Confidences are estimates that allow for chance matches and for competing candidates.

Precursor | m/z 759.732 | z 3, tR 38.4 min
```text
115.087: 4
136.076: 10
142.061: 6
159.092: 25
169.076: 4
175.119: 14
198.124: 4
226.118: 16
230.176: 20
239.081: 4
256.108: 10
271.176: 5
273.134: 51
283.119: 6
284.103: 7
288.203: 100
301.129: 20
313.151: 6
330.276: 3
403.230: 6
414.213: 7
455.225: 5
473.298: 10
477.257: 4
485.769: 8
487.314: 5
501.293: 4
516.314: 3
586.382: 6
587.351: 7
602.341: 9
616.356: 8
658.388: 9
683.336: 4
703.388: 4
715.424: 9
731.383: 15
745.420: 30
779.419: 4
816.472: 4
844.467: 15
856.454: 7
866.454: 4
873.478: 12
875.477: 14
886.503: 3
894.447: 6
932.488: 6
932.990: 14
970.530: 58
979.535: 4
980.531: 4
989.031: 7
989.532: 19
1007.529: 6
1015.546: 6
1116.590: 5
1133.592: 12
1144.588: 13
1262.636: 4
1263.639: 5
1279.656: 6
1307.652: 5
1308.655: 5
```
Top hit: NWIDK(tmt)EEYPQSAAIDLR, probability 99%
Modified residues: a TMT 6/10/11-plex tag on K5 | Bond coverage: 14 of 16 | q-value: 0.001
Fragment annotation:
* 136.08 = Y immonium
* 159.09 = W immonium
* 175.12 = y1
* 198.12 = internal-PQ-CO
* 226.12 = internal-PQ
* 271.18 = y2-NH3
* 273.13 = a2
* 283.12 = b2-H2O
* 284.10 = b2-NH3
* 288.20 = y2
* 301.13 = b2
* 313.15 = internal-PQS
* 403.23 = y3
* 414.21 = b3
* 455.23 = internal-PQSAA
* 477.26 = y9-NH3^2+
* 485.77 = y9^2+
* 516.31 = y4
* 587.35 = y5
* 658.39 = y6
* 745.42 = y7
* 856.45 = y8-NH3
* 866.45 = y13-NH3^2+
* 873.48 = y8
* 886.50 = b5
* 932.49 = y14^2+
* 932.99 = y14^2+ M+1
* 970.53 = y9
* 989.03 = y15^2+
* 1015.55 = b6
* 1116.59 = a7
* 1133.59 = y10
* 1144.59 = b7
* 1262.64 = y11
* 1263.64 = y11 M+1
* 1279.66 = a8
* 1307.65 = b8
* 1308.66 = b8 M+1

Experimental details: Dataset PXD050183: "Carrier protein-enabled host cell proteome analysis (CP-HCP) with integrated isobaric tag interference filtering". Source organism: Escherichia coli. Experimental condition: strain: DH5-alpha; material: cell lysate digest; medium: LB broth. The peptides come from proteins digested with trypsin. Tandem mass spectra were obtained on Orbitrap Fusion by means of HCD fragmentation.